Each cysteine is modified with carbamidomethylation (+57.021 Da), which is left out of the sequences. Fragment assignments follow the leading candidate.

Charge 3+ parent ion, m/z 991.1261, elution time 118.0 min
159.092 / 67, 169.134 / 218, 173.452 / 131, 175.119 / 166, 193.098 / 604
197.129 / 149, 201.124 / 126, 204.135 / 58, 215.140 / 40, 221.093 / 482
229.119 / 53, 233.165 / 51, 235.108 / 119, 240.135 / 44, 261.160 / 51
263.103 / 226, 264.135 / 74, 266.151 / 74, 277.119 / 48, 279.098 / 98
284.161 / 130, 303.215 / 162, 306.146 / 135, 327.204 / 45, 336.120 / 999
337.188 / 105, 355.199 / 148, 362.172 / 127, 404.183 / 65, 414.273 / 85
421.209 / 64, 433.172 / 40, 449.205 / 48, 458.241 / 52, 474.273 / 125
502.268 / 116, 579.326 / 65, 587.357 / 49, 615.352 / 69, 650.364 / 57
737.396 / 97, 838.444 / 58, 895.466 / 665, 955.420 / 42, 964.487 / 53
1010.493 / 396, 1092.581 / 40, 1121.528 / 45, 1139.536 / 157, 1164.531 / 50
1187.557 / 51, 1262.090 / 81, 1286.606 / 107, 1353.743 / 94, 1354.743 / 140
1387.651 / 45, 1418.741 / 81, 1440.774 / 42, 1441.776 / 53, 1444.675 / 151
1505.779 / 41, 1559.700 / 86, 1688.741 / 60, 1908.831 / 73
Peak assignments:
* 175.119 = y1
* 303.215 = y2
* 579.326 = y4
* 650.364 = y5
* 737.396 = y6
* 838.444 = y7
* 895.466 = y8
* 1010.493 = y9
* 1139.536 = y10
* 1286.606 = y11
* 1387.651 = y12
* 1444.675 = y13
* 1559.700 = y14
* 1688.741 = y15
* 1908.831 = y17
* 1262.090 = y23++
* 221.093 = b2
* 336.120 = b3
* 449.205 = b4
* 1121.528 = y10-H2O
* 193.098 = a2
* 421.209 = a4
* 169.134 = PV-CO internal
* 197.129 = PV internal
* 201.124 = DL-CO internal
* 229.119 = DL internal
* 233.165 = FL-CO internal
* 261.160 = FL internal
* 266.151 = PVS-H2O internal
* 277.119 = FE internal
* 279.098 = YD internal
* 284.161 = PVS internal
* 306.146 = SAF internal
* 355.199 = PVSA internal
* 502.268 = PVSAF internal
* 615.352 = PVSAFL internal
Shortlist:
1. GYDLPVSAFLGYEDGTFEN[+0.9840]GTSAFEKR (prob. 99%)
Mods: deamidation on N19
Mass error: +0.2 ppm
Share of listed intensity explained: 74%

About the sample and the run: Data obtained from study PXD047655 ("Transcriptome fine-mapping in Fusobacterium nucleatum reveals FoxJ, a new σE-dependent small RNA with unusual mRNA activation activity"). Sample from Fusobacterium nucleatum subsp. nucleatum ATCC 23726. Sample conditions: strain: ATCC 23726; material: cells; genome: NZ_CP028109.1. The sample was digested using trypsin. Instrument and fragmentation method: Orbitrap Fusion, HCD.